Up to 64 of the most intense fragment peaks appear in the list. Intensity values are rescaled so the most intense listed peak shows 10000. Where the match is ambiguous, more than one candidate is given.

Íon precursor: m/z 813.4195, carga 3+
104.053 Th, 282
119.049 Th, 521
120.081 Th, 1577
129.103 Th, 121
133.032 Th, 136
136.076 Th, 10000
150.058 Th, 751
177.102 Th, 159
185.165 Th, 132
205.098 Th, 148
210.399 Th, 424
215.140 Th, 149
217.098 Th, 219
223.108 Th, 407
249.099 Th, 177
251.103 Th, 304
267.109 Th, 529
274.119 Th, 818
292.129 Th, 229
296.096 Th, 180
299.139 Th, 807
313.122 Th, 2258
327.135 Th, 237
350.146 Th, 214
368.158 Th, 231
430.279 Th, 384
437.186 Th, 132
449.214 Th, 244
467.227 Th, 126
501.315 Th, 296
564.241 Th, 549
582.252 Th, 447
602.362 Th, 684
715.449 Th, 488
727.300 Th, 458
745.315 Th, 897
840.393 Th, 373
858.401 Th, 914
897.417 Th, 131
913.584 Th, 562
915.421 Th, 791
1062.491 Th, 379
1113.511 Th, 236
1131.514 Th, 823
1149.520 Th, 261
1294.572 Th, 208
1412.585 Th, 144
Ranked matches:
* ITGTSNYEDTAGSDIVVITAGIAR(me)	less likely, 35%
Precursor neutral mass: 2437.237 Da
Ion assignments:
- y4, 430.28
- y5, 501.32
- y6, 602.36
- y7, 715.45
- y9, 913.58
- b2, 215.14
- b14, 1412.59
- imm Y, 136.08

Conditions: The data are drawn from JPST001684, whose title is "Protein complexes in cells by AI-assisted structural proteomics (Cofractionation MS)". Taxon: Bacillus subtilis subsp. subtilis str. 168. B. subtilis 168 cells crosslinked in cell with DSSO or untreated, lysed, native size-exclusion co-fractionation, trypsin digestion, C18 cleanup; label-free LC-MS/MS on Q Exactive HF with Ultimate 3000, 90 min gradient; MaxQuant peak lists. Enzyme used for proteolysis: trypsin.